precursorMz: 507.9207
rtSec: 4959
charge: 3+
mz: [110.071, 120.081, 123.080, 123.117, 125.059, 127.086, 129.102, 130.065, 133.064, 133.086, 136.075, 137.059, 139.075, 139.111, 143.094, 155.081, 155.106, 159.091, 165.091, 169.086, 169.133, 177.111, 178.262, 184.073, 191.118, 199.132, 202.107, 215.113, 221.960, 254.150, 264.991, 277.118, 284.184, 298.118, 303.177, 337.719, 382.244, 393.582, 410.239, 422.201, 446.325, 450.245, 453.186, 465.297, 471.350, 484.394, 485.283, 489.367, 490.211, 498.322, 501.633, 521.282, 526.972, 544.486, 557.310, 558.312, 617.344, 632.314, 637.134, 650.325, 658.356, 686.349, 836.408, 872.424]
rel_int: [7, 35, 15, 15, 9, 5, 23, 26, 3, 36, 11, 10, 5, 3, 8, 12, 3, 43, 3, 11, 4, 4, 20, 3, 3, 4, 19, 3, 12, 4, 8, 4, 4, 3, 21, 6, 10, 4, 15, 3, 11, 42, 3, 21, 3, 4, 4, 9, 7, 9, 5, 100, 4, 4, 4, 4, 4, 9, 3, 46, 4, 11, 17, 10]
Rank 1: GPVGVFEWEAFARG [high, 99%]
PTMs: none; Chemical formula: C72H100N18O19; Theoretical neutral mass: 1520.7412 Da; Precursor mass error: -0.6 ppm; Bond coverage: 9 of 13; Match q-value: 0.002; Protein match: Phosphoglycerate kinase 1 (PGK1, P00558); Residues whose order the peaks leave open: G1-P2, G4-V5, A12-G14
Labelled peaks:
- 120.081: imm F
- 127.086: a2+
- 155.081: b2+
- 159.091: imm W
- 215.113: y2-NH3+
- 254.150: b3+
- 277.118: int FE
- 303.177: y3+
- 382.244: a5+
- 410.239: b5+
- 450.245: y4+
- 521.282: y5+
- 557.310: b6+
- 632.314: y6-H2O+
- 650.325: y6+
- 658.356: a7+
- 686.349: b7+
- 836.408: y7+
- 872.424: b8+

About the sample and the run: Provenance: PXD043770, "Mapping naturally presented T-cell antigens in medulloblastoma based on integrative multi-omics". The sample analysed here came from Homo sapiens. Recorded for this sample: material: brain tumor tissue; clinical group: medulloblastoma; extract: HLA class II immunoprecipitation (Tü39 and L243). The peptides were measured without protease digestion. Peptides were fragmented with HCD and the spectra were recorded on Orbitrap Fusion Lumos.